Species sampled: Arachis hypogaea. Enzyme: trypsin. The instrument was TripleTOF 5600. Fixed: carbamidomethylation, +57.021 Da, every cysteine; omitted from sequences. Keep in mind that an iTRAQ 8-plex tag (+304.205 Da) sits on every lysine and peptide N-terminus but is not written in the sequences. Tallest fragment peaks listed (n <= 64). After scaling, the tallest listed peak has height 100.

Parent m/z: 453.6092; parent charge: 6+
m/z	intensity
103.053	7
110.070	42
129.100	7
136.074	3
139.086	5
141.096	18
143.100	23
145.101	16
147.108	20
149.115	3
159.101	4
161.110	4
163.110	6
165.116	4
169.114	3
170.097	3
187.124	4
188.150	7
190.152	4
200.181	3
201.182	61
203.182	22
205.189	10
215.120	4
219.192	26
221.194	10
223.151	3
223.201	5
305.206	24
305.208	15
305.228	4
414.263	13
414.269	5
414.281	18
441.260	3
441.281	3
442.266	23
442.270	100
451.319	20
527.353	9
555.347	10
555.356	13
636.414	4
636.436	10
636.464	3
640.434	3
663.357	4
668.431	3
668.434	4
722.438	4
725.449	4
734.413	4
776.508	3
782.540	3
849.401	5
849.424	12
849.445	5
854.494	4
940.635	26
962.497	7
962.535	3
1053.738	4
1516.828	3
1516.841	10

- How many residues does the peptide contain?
  13 amino acid residues.

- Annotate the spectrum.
  451.319  y1
940.635  y3
1053.738  y4
442.270  b1
555.356  b2
668.434  b3
725.449  b4
854.494  b5
1516.841  b8
414.281  a1
527.353  a2
640.434  a3
663.357  internal-KDD
110.070  imm H

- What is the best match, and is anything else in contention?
  - HIIGEKDDFIGKK - 99%